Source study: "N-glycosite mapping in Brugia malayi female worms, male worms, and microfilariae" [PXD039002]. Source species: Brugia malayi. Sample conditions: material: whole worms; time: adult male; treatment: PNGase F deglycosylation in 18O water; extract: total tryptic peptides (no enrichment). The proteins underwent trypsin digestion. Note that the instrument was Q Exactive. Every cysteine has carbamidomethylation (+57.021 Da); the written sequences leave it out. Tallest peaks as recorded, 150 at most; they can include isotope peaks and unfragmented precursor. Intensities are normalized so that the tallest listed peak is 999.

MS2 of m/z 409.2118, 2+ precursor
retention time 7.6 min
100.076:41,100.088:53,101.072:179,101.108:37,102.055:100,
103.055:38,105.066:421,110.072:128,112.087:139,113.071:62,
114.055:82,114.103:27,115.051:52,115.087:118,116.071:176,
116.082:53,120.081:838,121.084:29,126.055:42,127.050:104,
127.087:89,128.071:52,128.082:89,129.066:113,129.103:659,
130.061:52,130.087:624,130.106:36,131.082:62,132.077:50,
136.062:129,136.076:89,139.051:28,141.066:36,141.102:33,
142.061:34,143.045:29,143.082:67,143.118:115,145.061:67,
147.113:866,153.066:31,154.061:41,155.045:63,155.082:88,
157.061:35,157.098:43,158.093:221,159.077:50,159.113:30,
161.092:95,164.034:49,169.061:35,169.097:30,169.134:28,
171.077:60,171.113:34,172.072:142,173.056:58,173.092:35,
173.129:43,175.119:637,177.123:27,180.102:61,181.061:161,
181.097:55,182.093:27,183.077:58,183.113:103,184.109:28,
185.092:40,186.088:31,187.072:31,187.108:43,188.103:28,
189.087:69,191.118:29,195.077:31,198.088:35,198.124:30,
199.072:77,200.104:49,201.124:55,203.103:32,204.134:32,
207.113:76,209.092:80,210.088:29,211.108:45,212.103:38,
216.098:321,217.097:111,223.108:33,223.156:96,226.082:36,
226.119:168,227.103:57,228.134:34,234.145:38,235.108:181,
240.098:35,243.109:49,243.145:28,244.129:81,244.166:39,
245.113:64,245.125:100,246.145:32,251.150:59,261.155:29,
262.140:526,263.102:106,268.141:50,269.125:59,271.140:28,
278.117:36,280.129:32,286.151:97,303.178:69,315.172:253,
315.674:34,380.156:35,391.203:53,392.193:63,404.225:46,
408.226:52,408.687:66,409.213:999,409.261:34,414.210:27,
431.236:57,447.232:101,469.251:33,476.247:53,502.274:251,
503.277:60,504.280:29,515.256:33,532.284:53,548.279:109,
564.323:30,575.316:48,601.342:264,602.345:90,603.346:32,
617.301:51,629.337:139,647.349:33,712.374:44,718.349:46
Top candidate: TSPQTQR (90%)
Mods: none
Error: +0.1 ppm
Explained intensity: 20%
Bonds covered: 5 of 6
Precursor neutral mass: 816.409 Da
Order taken from the database: T1-S2
Fragment ions: 101.072 -> Imm-Q; 112.087 -> Imm-R-NH3; 158.093 -> y1-NH3; 161.092 -> a2; 171.077 -> b2-H2O; 175.119 -> y1; 189.087 -> b2; 286.151 -> y2-NH3; 303.178 -> y2; 315.172 -> y5^2; 315.674 -> y5^2 M+1; 404.225 -> y3; 409.213 -> precursor^2; 532.284 -> y4; 629.337 -> y5